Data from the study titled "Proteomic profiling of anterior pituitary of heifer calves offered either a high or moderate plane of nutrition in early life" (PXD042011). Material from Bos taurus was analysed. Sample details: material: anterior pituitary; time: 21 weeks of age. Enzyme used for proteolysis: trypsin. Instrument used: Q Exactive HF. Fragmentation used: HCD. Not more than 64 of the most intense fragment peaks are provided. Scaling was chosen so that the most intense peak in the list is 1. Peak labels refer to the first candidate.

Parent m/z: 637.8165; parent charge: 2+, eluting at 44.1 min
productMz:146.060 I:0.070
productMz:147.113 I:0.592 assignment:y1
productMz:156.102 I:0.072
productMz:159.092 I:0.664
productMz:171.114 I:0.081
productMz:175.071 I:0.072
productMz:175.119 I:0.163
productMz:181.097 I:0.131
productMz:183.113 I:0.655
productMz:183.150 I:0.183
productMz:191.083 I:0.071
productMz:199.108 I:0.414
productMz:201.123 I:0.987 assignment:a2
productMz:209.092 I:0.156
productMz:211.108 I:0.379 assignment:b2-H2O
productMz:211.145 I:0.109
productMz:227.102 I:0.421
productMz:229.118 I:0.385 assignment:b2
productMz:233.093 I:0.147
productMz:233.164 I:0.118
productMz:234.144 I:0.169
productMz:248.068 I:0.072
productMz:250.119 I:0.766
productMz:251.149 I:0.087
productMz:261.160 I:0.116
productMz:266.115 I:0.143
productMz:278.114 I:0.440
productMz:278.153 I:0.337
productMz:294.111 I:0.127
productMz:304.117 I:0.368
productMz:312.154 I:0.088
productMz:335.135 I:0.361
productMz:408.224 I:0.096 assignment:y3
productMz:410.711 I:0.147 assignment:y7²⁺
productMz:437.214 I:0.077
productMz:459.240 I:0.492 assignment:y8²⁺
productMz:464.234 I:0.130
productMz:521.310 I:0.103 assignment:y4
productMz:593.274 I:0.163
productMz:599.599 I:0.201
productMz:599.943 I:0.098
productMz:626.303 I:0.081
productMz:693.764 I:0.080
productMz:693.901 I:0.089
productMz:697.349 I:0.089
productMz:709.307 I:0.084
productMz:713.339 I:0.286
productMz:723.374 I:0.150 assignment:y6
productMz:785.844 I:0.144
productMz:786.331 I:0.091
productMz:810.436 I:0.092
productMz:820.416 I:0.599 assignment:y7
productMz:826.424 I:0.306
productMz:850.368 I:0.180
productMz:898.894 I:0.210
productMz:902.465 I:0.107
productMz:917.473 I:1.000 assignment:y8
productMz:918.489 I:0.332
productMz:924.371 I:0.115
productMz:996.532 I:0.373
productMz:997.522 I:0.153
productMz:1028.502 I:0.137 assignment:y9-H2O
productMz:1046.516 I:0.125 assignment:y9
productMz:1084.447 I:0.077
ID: EVEPPSDLNFK
ID confidence: very strong, 99%
Mods: none
Chemical formula: C57H87N13O20
Monoisotopic mass: 1273.6190 Da
Share of listed intensity explained: 34%
Bonds covered: 7 of 10
Taxon: Bos taurus
Observed mass: 1273.618 Da
Specificity: one end was not made by the enzyme